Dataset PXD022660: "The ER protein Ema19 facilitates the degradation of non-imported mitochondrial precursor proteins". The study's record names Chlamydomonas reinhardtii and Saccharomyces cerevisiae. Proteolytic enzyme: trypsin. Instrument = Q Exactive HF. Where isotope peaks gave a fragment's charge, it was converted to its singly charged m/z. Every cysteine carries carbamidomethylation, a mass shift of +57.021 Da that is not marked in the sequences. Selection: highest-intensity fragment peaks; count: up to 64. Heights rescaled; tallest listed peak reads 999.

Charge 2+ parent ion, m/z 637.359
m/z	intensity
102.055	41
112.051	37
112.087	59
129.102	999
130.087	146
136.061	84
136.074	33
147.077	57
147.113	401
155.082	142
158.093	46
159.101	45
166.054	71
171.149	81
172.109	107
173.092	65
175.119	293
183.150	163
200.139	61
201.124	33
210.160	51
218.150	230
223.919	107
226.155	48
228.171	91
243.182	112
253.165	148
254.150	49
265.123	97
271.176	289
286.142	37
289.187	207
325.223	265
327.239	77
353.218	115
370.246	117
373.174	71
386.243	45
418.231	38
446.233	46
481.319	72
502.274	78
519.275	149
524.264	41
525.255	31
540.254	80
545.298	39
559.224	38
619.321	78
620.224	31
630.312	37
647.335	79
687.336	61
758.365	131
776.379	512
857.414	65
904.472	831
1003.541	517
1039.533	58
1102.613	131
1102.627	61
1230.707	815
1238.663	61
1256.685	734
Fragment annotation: 147.113 is y1 | 218.150 is y2 | 289.187 is y3 | 418.231 is y4 | 519.275 is y5 | 647.335 is y6 | 776.379 is y7 | 904.472 is y8 | 1003.541 is y9 | 502.274 is y9++ | 1102.613 is y10 | 172.109 is b1 | 271.176 is b2 | 370.246 is b3 | 129.102 is y1-H2O | 130.087 is y1-NH3 | 200.139 is y2-H2O | 201.124 is y2-NH3 | 630.312 is y6-NH3 | 758.365 is y7-H2O | 253.165 is b2-H2O | 254.150 is b2-NH3 | 353.218 is b3-NH3 | 481.319 is b4-NH3 | 1039.533 is b9-NH3 | 243.182 is a2 | 228.171 is int(VK) | 327.239 is int(VVK) | 373.174 is int(TEAA) | 102.055 is imm. E
Sequence: [Carbamyl]-KVVKEQTEAAK
Match confidence: 90%
Modified residues: carbamylation on the N-terminus; Formula: C54H96N16O19; Theoretical neutral mass: 1272.7038 Da; Intensity explained: 60%; Backbone bonds with an ion: 10 of 10; Precursor neutral mass: 1272.703 Da